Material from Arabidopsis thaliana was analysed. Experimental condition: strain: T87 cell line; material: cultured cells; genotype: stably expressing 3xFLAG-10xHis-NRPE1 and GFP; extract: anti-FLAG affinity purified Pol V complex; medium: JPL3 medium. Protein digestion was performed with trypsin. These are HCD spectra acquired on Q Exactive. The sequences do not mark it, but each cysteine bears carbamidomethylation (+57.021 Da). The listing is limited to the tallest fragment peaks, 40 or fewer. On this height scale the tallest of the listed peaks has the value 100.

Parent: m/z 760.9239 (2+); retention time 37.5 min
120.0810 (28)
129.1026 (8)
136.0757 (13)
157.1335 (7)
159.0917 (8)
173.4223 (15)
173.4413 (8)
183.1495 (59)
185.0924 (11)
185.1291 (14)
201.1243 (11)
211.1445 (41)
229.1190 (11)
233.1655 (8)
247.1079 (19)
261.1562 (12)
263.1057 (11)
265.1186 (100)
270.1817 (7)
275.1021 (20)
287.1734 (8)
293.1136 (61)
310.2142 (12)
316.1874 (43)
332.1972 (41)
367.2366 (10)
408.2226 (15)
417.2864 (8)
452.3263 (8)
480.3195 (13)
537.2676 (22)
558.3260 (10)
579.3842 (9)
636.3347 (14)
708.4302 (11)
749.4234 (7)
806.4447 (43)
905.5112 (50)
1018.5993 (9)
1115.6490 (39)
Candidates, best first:
1) EYLPIVGLVEFNK [0.99]
Modified residues: none | Molecular formula: C73H113N15O20 | Monoisotopic mass: 1519.8286 Da | Precursor error: +3.0 ppm | Matched intensity: 74% | Bonds covered: 10 of 12 | Order not shown by the fragments: E1-Y2, N12-K13
Fragment assignments: {"265.1186": "a2", "293.1136": "b2", "183.1495": "internal LP-CO", "905.5112": "y8", "806.4447": "y7", "211.1445": "internal LP", "1115.6490": "y10", "120.0810": "Imm-F", "537.2676": "y4", "275.1021": "b2-H2O", "408.2226": "y3", "636.3347": "y5", "480.3195": "internal PIVGL", "136.0757": "Imm-Y", "261.1562": "y2", "310.2142": "internal PIV", "229.1190": "internal VE", "201.1243": "internal VE-CO", "367.2366": "internal PIVG", "558.3260": "y10²⁺", "1018.5993": "y9", "579.3842": "internal PIVGLV", "129.1026": "y1-H2O", "749.4234": "y6", "270.1817": "internal IVG"}